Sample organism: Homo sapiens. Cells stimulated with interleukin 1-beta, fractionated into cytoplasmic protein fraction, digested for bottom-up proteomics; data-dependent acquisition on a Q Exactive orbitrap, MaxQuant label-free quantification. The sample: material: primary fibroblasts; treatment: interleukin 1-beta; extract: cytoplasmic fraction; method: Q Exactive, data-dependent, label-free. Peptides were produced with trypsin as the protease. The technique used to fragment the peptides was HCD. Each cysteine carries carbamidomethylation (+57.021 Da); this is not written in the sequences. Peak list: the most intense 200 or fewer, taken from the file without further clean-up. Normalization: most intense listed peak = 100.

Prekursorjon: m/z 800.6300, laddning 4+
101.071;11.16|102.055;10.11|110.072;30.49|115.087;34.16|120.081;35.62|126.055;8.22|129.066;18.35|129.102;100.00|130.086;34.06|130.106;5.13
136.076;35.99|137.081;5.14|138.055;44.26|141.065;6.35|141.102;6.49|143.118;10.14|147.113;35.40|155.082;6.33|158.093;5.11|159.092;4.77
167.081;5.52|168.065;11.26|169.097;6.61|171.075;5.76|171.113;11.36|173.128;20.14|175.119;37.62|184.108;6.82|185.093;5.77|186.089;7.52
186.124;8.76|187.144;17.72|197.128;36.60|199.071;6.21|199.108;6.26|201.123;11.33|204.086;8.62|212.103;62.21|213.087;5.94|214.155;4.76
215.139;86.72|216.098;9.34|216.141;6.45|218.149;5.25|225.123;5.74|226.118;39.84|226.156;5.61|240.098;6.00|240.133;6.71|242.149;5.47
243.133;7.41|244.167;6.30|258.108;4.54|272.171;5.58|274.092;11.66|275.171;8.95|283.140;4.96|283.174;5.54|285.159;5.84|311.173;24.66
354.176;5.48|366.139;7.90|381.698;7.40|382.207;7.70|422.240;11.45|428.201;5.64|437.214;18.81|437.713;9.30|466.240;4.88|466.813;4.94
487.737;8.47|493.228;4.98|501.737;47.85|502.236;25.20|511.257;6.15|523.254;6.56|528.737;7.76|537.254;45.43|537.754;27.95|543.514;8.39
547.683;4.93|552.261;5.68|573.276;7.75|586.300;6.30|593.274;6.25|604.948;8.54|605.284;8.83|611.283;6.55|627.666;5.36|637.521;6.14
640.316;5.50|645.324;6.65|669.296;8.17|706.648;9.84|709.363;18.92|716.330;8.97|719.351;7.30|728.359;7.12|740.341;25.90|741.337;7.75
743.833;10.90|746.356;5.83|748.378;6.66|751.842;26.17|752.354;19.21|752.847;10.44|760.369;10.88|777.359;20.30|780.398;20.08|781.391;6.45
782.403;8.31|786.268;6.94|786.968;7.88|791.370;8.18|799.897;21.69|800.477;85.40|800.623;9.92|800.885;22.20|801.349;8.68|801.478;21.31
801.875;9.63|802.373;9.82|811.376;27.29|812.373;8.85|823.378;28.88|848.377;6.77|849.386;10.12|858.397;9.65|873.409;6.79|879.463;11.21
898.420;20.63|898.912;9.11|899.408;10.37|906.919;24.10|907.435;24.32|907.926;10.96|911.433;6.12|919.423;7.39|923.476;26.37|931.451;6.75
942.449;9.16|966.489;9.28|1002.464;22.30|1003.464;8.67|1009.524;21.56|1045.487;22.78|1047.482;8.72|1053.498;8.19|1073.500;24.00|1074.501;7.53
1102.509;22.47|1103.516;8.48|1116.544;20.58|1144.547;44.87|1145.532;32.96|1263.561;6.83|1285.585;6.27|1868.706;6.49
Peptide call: EIPQAERYQEAAPNVANNTGPHAASCFGAK at M+1 (35%); else EIPQAERYQ[+0.9840]EAAPNVANNTGPHAASCFGAK (30%); else EIPQ[+0.9840]AERYQEAAPNVANNTGPHAASCFGAK (25%)
Protein match: Catenin delta-1 (CTNND1, O60716)
Residues: 593-622
Peak assignments, taking the likeliest candidate: 129.102 -> y(1)-H2O, 215.139 -> a(2), 136.076 -> immonium Y, 120.081 -> immonium F, 147.113 -> y(1), 130.086 -> y(1)-NH3, 110.072 -> immonium H, 811.376 -> y(8), 751.842 -> y(15)++, 740.341 -> y(7), 311.173 -> int(PNV), 906.919 -> y(18)++, 1045.487 -> y(10), 1102.509 -> y(11), 898.420 -> y(18)-NH3++, 422.240 -> y(4), 201.123 -> y(2)-NH3, 101.071 -> immonium Q, 849.386 -> y(17)-H2O++, 102.055 -> a(1), 858.397 -> y(17)++, 942.449 -> y(19)++, 716.330 -> y(14)++, 275.171 -> y(3), 812.373 -> y(8) 13C, 605.284 -> y(18)+++ 13C, 604.948 -> y(18)+++, 1103.516 -> y(11) 13C, 669.296 -> y(6), 382.207 -> int(APNV), 243.133 -> b(2), 240.133 -> int(AAP), 523.254 -> y(10)++, 216.141 -> a(2) 13C, 593.274 -> y(12)-H2O++, 225.123 -> b(2)-H2O, 354.176 -> int(AAPN), 218.149 -> y(2), 137.081 -> immonium Y 13C, 130.106 -> y(1)-H2O 13C, 283.140 -> int(APN)